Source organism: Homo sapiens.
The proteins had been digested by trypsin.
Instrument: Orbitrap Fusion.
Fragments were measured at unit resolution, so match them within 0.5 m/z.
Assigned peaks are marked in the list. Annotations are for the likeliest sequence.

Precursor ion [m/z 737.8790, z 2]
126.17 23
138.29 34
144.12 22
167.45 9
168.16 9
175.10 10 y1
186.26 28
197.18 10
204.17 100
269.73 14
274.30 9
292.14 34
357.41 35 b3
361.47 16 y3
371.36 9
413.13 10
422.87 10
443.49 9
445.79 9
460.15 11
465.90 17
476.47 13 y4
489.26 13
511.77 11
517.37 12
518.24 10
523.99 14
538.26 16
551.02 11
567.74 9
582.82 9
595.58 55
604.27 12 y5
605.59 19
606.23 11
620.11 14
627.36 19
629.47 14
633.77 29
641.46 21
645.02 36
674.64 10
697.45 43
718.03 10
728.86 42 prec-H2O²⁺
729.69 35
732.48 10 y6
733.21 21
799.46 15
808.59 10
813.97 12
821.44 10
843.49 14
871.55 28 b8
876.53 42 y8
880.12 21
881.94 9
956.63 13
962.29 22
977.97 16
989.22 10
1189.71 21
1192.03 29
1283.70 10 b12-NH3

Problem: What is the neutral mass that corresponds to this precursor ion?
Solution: The expression (m/z − 1.00728) × 2 evaluates to 1473.743 Da.

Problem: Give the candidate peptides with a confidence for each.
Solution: ELNELGSKKDGER [0.99]

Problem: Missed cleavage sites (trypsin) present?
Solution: 2; cleavage was missed after K8 and K9.